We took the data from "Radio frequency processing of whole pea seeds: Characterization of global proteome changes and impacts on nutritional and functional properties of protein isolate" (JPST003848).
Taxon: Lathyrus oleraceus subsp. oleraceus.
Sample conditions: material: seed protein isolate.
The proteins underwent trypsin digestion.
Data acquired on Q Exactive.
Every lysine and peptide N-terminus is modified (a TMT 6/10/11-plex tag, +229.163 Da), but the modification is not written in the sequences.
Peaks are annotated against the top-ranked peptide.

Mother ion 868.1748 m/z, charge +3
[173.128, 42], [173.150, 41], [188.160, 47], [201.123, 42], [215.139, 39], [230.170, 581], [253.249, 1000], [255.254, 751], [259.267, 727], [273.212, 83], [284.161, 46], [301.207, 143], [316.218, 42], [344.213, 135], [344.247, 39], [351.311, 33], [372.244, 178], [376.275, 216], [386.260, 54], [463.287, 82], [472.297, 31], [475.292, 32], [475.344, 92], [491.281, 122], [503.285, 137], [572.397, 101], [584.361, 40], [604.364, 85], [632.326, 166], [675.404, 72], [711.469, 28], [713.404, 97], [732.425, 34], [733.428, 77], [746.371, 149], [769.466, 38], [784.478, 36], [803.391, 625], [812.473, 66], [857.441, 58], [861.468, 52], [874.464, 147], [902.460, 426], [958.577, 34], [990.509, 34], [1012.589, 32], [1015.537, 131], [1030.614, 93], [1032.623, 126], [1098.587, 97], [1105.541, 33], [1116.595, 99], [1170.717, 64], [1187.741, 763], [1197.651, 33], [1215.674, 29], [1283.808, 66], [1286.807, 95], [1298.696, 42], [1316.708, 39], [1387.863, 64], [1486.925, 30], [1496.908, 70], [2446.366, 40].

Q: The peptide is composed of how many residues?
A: The peptide has 18 residues.

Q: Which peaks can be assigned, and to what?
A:
- y(1) +K, 376.275
- y(2) +V, 475.344
- y(4) +EE, 733.428
- y(6) +PK, 1187.741
- y(7) +V, 1286.807
- y(8) +T, 1387.863
- y(9) +V, 1486.925
- b(1) +A, 301.207
- b(2) +A, 372.244
- b(3) +M, 503.285
- b(4) +E, 632.326
- b(5) +N, 746.371
- b(6) +G, 803.391
- b(7) +V, 902.460
- b(8) +L, 1015.537
- b(9) +T, 1116.595
- b(11) +VT, 1316.708
- y(6)-NH3, 1170.717
- b(9)-H2O, 1098.587
- b(10)-H2O, 1197.651
- b(11)-H2O, 1298.696
- a(1), 273.212
- a(2), 344.247
- a(3), 475.292
- a(7), 874.464
- int(TV-CO), 173.128
- int(TV), 201.123
- int(LT), 215.139
- int(PKE), 584.361
- int(PKEE), 713.404
- int(PKEEV), 812.473
- whole tag, 230.170

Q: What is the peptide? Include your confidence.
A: AAMENGVLTVTVPKEEVK
Certainty: near certain
Not ruled out: n/a
Looks chimeric with: NFLAGDEDNVISQIQRPVK (3+), giving b(2) 491.281, y(3) 572.397, b(3) 604.364, b(4) 675.404, b(5) 732.425